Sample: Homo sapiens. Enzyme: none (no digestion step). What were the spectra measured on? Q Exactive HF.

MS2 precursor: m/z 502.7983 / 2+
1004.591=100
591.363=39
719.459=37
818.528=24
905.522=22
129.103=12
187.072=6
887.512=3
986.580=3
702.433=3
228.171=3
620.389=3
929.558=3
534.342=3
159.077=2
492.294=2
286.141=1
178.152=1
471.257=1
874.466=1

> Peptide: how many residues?
Residue count: 9.

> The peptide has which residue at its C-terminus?
V, valine.

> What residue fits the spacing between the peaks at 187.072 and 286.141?
The spacing comes out at 99.069. That corresponds to valine (V), residue mass 99.068.

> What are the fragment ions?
{"159.077": "a(2)", "187.072": "b(2)", "228.171": "int VK", "286.141": "b(3)", "471.257": "b(5)", "534.342": "y(4)", "591.363": "y(5)", "702.433": "y(6)-NH3", "719.459": "y(6)", "818.528": "y(7)", "887.512": "b(8)", "929.558": "y(8)-H2O", "1004.591": "precursor"}

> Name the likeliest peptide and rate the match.
#1 GEVKGFLRV | 99%

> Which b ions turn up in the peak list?
b2, b3, b5 and b8.